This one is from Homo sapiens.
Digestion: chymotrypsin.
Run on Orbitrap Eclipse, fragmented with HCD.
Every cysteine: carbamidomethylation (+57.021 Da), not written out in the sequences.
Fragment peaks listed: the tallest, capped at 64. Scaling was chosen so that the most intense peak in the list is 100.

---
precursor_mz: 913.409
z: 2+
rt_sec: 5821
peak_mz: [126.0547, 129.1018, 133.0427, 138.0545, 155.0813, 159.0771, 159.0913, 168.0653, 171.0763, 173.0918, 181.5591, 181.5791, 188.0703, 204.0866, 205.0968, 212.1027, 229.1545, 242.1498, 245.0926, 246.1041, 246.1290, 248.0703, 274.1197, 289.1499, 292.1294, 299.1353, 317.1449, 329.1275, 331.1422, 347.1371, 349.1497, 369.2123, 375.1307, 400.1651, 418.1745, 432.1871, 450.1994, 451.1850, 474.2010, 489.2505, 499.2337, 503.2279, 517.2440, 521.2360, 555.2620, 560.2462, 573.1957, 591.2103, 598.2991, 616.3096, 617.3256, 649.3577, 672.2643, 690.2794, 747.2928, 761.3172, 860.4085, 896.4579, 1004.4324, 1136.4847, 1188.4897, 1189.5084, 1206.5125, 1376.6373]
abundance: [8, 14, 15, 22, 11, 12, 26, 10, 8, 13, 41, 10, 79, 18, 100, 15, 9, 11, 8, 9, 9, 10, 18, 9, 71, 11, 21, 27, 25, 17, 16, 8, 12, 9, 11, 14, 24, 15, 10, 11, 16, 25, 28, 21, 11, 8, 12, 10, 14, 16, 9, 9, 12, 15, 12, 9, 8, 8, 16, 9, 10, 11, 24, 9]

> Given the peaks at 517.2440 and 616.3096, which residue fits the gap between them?
Measured gap 99.0656 versus residue mass 99.0684: a match to valine (V).

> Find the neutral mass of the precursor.
Neutral mass = 2 × (m/z − 1.00728) = 1824.803 Da.

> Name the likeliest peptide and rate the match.
VSCLGVTDDGMAVATGSW
How sure: 0.99

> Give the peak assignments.
205.10 (y_1) | 292.13 (y_2) | 349.15 (y_3) | 450.20 (y_4) | 521.24 (y_5) | 347.14 (b_3) | 517.24 (b_5) | 616.31 (b_6) | 1004.43 (b_10) | 1206.51 (b_12) | 274.12 (y_2-H2O) | 331.14 (y_3-H2O) | 432.19 (y_4-H2O) | 503.23 (y_5-H2O) | 329.13 (b_3-H2O) | 499.23 (b_5-H2O) | 598.30 (b_6-H2O) | 1188.49 (b_12-H2O) | 489.25 (a_5) | 155.08 (internal AT-H2O) | 159.08 (internal TG) | 173.09 (internal AT) | 242.15 (internal AVA) | 248.07 (internal SC) | 317.14 (internal ATGS) | 375.13 (internal DGMA) | 418.17 (internal SCLG) | 133.04 (imm C(cam)) | 159.09 (imm W)

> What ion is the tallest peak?
The peak at m/z 205.0968 is y_1: the last residue (W), charge 1+.

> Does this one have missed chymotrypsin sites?
Uncut after L4; total 1.